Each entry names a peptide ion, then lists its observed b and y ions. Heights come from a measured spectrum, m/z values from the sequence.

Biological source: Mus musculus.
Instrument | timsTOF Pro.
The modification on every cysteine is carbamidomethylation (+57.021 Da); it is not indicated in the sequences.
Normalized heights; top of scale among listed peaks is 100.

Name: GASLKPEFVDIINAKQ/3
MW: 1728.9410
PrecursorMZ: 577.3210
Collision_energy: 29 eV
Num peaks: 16
343.713 45 y6^2+
346.208 37 y3
457.277 100 b5
460.251 39 y4
554.330 20 b6
573.336 38 y5
637.343 58 y11^2+
683.372 20 b7
686.420 55 y6
692.877 82 b13^2+
801.446 71 y7
801.448 46 y14^2+
830.441 52 b8
900.515 17 y8
929.509 33 b9
1044.536 31 b10

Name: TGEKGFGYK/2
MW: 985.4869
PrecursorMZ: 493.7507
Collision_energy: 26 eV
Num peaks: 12
310.176 18 y2
367.198 26 y3
416.214 14 b4
473.235 24 b5
514.266 30 y4
571.287 100 y5
620.304 26 b6
677.325 49 b7
699.382 88 y6
828.425 28 y7
840.389 49 b8
885.446 45 y8

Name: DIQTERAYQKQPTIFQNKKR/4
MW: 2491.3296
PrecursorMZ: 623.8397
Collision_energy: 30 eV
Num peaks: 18
303.214 13 y2
357.177 32 b3
517.809 41 y8^2+
545.352 27 y4
553.267 16 b9^2+
566.335 100 y9^2+
617.315 29 b10^2+
630.365 41 y10^2+
673.410 53 y5
681.344 46 b11^2+
694.412 28 y11^2+
758.441 6 y12^2+
780.394 32 b13^2+
814.405 31 b7
820.479 7 y6
836.936 51 b14^2+
933.563 27 y7
1034.611 34 y8

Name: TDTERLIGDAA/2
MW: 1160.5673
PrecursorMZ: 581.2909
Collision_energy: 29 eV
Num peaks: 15
318.130 14 b3
333.140 7 y4
446.225 30 y5
447.172 7 b4
559.309 38 y6
603.273 52 b5
715.410 44 y7
716.357 54 b6
829.441 95 b7
844.452 21 y8
886.463 56 b8
945.500 100 y9
1001.490 40 b9
1060.527 26 y10
1072.527 45 b10

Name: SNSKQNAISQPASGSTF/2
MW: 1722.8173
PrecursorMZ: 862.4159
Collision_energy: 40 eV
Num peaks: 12
498.219 27 y5
545.268 23 b5
569.257 5 y6
666.309 100 y7
730.348 24 b7
794.368 20 y8
843.432 37 b8
881.400 21 y9
930.464 11 b9
994.484 16 y10
1058.522 21 b10
1065.521 24 y11

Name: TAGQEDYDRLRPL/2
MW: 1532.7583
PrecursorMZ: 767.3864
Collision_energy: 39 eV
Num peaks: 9
385.256 53 y3
487.215 100 b5
498.340 39 y4
602.242 51 b6
654.441 14 y5
765.305 47 b7
769.468 87 y6
880.332 94 b8
932.531 60 y7

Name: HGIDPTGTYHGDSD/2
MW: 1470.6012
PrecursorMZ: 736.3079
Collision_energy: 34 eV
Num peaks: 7
308.172 98 b3
423.199 100 b4
530.184 68 y5
693.247 32 y6
794.295 32 y7
942.432 79 b9
1049.417 73 y10